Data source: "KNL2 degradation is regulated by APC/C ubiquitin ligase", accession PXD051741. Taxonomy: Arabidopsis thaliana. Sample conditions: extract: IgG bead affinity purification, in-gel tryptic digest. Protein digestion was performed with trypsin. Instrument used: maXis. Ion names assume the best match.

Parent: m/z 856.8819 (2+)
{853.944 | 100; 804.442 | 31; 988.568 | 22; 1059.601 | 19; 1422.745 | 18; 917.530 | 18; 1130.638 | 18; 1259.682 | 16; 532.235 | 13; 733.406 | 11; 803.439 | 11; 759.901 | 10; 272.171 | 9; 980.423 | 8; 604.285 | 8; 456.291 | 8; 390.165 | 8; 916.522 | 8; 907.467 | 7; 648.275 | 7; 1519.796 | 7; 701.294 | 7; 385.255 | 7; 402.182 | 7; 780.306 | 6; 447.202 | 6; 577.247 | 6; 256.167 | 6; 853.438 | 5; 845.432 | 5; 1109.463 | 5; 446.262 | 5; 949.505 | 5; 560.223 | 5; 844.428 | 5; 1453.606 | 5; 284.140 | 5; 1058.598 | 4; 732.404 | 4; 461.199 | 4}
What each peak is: 980.423 [y8]; 780.306 [y6]; 447.202 [y7(2+)]; 1109.463 [y9]
Hits:
  FLDDLESIMDEEEK | probable, 90%
Formula: C73H113N15O30S; Matched intensity: 6%; Bonds covered: 4 of 13; Order not shown by the fragments: F1-L5, M9-K14